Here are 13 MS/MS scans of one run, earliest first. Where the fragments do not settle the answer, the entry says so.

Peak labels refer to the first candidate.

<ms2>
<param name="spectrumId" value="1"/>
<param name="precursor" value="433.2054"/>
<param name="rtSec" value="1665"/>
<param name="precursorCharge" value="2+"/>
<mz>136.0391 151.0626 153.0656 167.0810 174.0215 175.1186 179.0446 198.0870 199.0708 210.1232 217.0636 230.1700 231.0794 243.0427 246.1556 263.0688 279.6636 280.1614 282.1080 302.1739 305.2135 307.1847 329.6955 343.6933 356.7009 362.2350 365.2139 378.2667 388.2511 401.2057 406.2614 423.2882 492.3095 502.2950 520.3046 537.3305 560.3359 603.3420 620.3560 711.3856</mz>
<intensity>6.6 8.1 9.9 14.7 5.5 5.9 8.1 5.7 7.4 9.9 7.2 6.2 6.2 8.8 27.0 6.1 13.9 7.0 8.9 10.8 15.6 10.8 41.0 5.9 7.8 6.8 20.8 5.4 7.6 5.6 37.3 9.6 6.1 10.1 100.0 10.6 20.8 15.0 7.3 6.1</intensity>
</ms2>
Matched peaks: no ion series assigned
Match: not identified

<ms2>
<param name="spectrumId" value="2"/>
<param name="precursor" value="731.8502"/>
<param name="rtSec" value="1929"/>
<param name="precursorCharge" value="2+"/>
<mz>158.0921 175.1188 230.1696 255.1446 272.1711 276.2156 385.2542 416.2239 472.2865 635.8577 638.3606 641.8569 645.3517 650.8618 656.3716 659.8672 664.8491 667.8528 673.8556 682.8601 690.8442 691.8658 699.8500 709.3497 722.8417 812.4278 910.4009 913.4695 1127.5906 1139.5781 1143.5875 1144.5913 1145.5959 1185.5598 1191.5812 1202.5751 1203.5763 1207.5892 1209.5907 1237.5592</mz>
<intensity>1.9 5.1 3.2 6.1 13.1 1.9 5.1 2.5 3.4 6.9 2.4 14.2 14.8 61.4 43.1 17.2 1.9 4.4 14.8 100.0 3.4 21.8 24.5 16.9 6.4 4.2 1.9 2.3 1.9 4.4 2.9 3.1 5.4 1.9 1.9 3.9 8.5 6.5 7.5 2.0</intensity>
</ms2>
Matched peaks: y1-NH3+ at 158.0921; y1+ at 175.1188; y2-NH3+ at 255.1446; y2+ at 272.1711; y3+ at 385.2542; y4+ at 472.2865; y6-H2O+ at 638.3606; y6+ at 656.3716; precursor-H3PO4++ at 682.8601; precursor-CH4SO++ at 699.8500; b4-H3PO4+ at 709.3497; precursor-H2O++ at 722.8417; y8-H3PO4+ at 812.4278; y8+ at 910.4009; y9-H3PO4+ at 913.4695
Match: [+304.2071]-M[+15.9949]TSS[+79.9663]PSSIPR
Est. probability: 95%
Monoisotopic mass: 1461.6859 Da | Organism: Homo sapiens

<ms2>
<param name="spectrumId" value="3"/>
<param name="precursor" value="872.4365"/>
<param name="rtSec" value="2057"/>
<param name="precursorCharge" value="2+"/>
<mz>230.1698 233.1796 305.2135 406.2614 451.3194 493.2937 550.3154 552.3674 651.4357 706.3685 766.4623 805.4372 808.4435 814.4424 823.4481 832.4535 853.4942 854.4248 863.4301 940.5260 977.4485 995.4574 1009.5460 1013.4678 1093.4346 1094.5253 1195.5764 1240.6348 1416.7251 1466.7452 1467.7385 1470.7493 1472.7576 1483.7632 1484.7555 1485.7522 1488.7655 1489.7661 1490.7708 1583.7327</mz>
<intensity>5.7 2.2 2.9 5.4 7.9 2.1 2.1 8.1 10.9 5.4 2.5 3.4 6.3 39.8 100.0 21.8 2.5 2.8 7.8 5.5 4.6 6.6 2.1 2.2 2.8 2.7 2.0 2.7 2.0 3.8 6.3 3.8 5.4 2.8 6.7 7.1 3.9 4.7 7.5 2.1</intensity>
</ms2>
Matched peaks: tag ion at 305.2135; b1+ at 406.2614; y1+ at 451.3194; b2+ at 493.2937; b3+ at 550.3154; y2+ at 552.3674; y3+ at 651.4357; b5-H3PO4+ at 706.3685; y4+ at 766.4623; precursor-H3PO4++ at 823.4481; y5+ at 853.4942; precursor-H2O++ at 863.4301; y6+ at 940.5260; b8-H3PO4+ at 995.4574; y7-H3PO4+ at 1009.5460; b8+ at 1093.4346; b9-H3PO4+ at 1094.5253; b10-H3PO4+ at 1195.5764; y10-H3PO4+ at 1240.6348
Match: [+304.2071]-TSGSS[+79.9663]SSDVTK[+304.2071]
Est. probability: 70%
Runners-up: [+304.2071]-TSGS[+79.9663]SSSDVTK[+304.2071] (prob. 30%)
The peaks do not settle the modification site.
Organism: Homo sapiens

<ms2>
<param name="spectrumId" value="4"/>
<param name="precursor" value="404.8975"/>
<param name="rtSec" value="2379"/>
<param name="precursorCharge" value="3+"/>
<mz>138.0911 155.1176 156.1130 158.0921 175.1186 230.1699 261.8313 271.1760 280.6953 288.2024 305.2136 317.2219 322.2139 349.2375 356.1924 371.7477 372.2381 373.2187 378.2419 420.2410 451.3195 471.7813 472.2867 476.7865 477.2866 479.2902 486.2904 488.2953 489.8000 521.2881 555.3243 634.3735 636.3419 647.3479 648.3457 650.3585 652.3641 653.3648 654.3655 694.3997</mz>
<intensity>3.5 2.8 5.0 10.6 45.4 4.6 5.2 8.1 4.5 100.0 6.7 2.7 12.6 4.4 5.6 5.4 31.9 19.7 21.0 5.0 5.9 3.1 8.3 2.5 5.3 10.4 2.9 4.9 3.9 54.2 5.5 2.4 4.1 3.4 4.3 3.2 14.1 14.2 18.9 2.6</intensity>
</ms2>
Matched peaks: y1-NH3+ at 158.0921; y1+ at 175.1186; b2++ at 280.6953; tag ion at 305.2136; b3-H3PO4++ at 322.2139; y3-NH3+ at 356.1924; b4-H3PO4++ at 371.7477; precursor-H3PO4+++ at 372.2381; y3+ at 373.2187; y4+ at 472.2867; y5-H3PO4+ at 555.3243
Match: [+304.2071]-VRT[+79.9663]VPTR
Est. probability: 80%
Runners-up: something else (prob. 20%)

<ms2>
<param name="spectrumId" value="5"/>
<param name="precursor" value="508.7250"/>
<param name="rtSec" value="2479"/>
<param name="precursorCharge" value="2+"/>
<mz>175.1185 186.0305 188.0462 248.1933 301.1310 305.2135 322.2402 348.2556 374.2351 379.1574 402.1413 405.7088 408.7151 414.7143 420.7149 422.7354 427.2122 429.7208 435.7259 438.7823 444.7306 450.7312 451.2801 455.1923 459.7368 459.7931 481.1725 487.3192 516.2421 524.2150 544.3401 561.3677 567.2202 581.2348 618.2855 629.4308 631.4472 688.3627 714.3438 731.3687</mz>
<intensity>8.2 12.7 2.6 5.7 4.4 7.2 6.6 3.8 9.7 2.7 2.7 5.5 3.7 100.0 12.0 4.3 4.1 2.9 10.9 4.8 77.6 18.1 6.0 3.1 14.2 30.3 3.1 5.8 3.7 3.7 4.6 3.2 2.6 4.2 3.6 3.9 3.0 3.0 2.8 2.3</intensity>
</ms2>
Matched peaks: no ion series assigned
Match: unidentified

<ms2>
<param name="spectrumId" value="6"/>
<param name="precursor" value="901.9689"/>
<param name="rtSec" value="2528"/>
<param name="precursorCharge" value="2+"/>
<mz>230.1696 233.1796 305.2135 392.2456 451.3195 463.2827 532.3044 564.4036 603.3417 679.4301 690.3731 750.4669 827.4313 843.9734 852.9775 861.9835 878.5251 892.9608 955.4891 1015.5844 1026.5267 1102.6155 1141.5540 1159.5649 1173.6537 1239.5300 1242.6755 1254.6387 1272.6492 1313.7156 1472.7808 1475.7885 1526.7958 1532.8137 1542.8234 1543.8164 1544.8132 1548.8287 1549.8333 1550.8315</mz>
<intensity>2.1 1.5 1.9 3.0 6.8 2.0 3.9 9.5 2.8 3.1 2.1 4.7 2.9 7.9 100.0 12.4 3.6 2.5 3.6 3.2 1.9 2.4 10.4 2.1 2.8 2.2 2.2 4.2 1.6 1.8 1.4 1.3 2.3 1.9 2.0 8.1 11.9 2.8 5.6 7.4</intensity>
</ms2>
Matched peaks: tag ion at 305.2135; b1+ at 392.2456; y1+ at 451.3195; b2+ at 463.2827; b3-H3PO4+ at 532.3044; y2+ at 564.4036; b4-H3PO4+ at 603.3417; y3+ at 679.4301; b5-H3PO4+ at 690.3731; y4+ at 750.4669; b6-H3PO4+ at 827.4313; precursor-H3PO4++ at 852.9775; y5+ at 878.5251; precursor-H2O++ at 892.9608; b7-H3PO4+ at 955.4891; y6+ at 1015.5844; b8-H3PO4+ at 1026.5267; y7+ at 1102.6155; b9-H3PO4+ at 1141.5540; y8+ at 1173.6537; b9+ at 1239.5300; y9-H3PO4+ at 1242.6755; b10-H3PO4+ at 1254.6387; y10-H3PO4+ at 1313.7156
Match: [+304.2071]-SAS[+79.9663]ASHQADIK[+304.2071]
Est. probability: 99%
Monoisotopic mass: 1801.9221 Da | Organism: Homo sapiens

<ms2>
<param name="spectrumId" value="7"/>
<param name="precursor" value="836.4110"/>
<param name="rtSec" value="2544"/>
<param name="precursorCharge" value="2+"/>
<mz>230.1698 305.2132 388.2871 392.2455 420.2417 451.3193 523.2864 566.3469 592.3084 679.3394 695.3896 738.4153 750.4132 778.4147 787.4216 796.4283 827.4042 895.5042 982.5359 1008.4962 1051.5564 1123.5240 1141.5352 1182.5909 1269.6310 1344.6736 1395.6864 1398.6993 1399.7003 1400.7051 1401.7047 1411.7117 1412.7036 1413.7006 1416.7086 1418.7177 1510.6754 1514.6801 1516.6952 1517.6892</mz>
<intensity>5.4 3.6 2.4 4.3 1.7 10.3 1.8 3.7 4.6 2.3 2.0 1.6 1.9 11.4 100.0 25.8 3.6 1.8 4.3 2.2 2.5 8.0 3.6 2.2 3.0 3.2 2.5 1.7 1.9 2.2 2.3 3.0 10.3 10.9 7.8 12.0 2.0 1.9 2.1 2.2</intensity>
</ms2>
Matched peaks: tag ion at 305.2132; b1+ at 392.2455; y1+ at 451.3193; b2+ at 523.2864; y2+ at 566.3469; b3-H3PO4+ at 592.3084; b4-H3PO4+ at 679.3394; y3+ at 695.3896; b5-H3PO4+ at 778.4147; precursor-H3PO4++ at 787.4216; y4+ at 796.4283; precursor-H2O++ at 827.4042; y5+ at 895.5042; y6+ at 982.5359; b7-H3PO4+ at 1008.4962; y7-H3PO4+ at 1051.5564; b8-H3PO4+ at 1123.5240; y8-H3PO4+ at 1182.5909
Match: [+304.2071]-SMS[+79.9663]SVTEDK[+304.2071]
Est. probability: 98%
Monoisotopic mass: 1670.8083 Da | Organism: Homo sapiens

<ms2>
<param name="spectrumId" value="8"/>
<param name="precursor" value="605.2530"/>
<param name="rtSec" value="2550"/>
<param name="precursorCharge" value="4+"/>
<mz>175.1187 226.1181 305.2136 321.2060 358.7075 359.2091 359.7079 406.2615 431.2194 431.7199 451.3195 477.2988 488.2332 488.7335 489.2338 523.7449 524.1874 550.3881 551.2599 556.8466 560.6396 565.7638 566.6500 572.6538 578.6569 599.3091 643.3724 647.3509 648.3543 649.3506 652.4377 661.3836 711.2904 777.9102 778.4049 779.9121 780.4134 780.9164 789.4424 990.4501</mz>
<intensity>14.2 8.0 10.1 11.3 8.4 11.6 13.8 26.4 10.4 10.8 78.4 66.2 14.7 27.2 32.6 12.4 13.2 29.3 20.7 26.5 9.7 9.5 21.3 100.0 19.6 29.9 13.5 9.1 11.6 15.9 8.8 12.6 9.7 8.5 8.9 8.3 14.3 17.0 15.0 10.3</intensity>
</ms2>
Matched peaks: no ion series assigned
Match: unassigned

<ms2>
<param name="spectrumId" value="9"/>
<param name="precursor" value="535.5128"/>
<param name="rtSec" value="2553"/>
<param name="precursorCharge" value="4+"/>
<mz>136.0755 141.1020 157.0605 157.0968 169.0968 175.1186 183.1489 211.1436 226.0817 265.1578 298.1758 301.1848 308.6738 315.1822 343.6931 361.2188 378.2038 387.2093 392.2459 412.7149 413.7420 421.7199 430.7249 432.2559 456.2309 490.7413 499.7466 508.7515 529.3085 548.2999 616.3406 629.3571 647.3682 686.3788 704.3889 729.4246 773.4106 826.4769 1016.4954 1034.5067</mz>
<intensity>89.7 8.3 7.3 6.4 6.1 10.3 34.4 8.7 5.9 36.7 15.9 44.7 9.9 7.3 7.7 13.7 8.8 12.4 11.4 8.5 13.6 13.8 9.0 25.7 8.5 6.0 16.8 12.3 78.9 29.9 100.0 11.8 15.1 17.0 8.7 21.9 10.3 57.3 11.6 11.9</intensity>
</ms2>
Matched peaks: imm(Y) at 136.0755; PA-CO internal at 141.1020; VG internal at 157.0968; PA internal at 169.0968; y1+ at 175.1186; PI-CO internal at 183.1489; PI internal at 211.1436; y5++ at 265.1578; PIS internal at 298.1758; y6++ at 308.6738; y3+ at 361.2188; b1+ at 392.2459; y8++ at 413.7420; y4+ at 432.2559; y5+ at 529.3085; b3-H3PO4+ at 548.2999; y6+ at 616.3406; b4-H3PO4+ at 647.3682; b5-H3PO4+ at 704.3889; y7+ at 729.4246; y8+ at 826.4769
Match: [+304.2071]-SS[+79.9663]SVGSSSSYPISPAVSR
Est. probability: 50%
Runners-up: [+304.2071]-SSS[+79.9663]VGSSSSYPISPAVSR (prob. 35%); [+304.2071]-SSSVGS[+79.9663]SSSYPISPAVSR (prob. 5%)
The peaks do not settle the modification site.
Organism: Homo sapiens

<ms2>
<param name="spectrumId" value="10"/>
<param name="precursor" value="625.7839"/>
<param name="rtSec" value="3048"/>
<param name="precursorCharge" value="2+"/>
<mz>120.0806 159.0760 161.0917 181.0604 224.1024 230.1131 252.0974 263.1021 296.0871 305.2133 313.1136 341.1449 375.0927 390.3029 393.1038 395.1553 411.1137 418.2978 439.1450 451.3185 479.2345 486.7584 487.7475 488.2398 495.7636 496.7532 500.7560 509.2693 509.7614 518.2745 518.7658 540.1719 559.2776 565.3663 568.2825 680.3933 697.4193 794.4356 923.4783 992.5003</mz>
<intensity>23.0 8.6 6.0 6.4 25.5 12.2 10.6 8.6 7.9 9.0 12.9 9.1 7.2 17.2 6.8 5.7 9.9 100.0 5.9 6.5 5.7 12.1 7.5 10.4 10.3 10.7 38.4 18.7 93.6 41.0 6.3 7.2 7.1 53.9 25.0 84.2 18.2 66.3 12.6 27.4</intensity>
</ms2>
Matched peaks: imm(F) at 120.0806; y2+ at 161.0917; y3-H3PO4+ at 230.1131; FD internal at 263.1021; tag ion at 305.2133; a1+ at 390.3029; b1+ at 418.2978; b2+ at 565.3663; b3+ at 680.3933; b4+ at 794.4356; b5+ at 923.4783; b6-H3PO4+ at 992.5003
Match: [+304.2071]-IFDNES[+79.9663]AA
Est. probability: 90%
Monoisotopic mass: 1249.5552 Da | Organism: Homo sapiens

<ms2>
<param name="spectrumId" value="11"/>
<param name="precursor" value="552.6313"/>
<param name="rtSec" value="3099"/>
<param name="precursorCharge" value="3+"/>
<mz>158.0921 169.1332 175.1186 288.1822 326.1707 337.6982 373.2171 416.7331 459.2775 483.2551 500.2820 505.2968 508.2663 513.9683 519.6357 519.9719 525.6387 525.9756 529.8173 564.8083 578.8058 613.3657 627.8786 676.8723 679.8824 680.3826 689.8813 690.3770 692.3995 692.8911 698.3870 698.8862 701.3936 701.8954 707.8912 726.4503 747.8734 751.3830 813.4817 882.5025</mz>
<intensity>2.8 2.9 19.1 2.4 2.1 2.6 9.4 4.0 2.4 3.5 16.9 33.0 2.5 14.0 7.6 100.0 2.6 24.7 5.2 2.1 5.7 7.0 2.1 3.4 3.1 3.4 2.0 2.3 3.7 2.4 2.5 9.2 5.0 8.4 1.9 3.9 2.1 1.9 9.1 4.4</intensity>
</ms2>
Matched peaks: y1-NH3+ at 158.0921; y1+ at 175.1186; b2++ at 288.1822; PVE internal at 326.1707; b4-H3PO4++ at 373.2171; b5-H3PO4++ at 416.7331; y4-NH3+ at 483.2551; y4+ at 500.2820; precursor-H3PO4+++ at 519.9719; b7-H3PO4++ at 529.8173; b7++ at 578.8058; y5+ at 613.3657; b9-H3PO4++ at 627.8786; b9++ at 676.8723; b10-H3PO4++ at 692.3995; y6+ at 726.4503; y7+ at 813.4817; y8-H3PO4+ at 882.5025
Match: [+304.2071]-NRTS[+79.9663]SIIPVER
Est. probability: 80%
Runners-up: [+304.2071]-NRT[+79.9663]SSIIPVER (prob. 15%)
The peaks do not settle the modification site.
Organism: Homo sapiens

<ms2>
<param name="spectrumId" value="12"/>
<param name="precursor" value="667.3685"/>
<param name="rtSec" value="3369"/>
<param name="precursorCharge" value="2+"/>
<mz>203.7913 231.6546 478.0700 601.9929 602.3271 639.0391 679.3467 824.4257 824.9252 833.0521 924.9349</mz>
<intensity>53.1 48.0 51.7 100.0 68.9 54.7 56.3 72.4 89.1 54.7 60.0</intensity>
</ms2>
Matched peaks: no ion series assigned
Match: no peptide assigned

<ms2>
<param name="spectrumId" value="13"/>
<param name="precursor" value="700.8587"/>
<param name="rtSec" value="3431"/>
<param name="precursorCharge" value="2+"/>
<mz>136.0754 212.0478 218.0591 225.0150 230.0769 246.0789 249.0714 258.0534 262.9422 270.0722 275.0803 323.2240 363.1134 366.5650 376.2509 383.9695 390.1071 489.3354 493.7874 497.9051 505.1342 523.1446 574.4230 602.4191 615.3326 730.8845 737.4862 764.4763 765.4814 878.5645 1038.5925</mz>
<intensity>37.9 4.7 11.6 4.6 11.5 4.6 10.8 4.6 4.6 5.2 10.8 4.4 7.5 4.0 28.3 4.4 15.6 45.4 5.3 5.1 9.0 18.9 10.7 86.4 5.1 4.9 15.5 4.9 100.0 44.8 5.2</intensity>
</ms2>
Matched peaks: imm(Y) at 136.0754; C[+57.0215]G internal at 218.0591; GGD internal at 230.0769; y2+ at 249.0714; C[+57.0215]GG internal at 275.0803; y4+ at 363.1134; b1+ at 376.2509; C[+57.0215]GGD internal at 390.1071; b2+ at 489.3354; y5-H2O+ at 505.1342; y5+ at 523.1446; a3+ at 574.4230; b3+ at 602.4191; a4+ at 737.4862; b4+ at 765.4814; b5+ at 878.5645; b6+ at 1038.5925
Match: [+304.2071]-ALLYLC[+57.0215]GGDD
Est. probability: 85%
Runners-up: something else (prob. 15%)
Monoisotopic mass: 1399.6978 Da

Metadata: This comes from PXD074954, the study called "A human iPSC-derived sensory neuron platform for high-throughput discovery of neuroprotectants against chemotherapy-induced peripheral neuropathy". Sample source (organism): Homo sapiens. Recorded for this sample: run type: fraction series; extract: Fe-NTA phosphopeptide enrichment; fraction: 4. Proteins were proteolysed with trypsin. Measured on Orbitrap Ascend (HCD).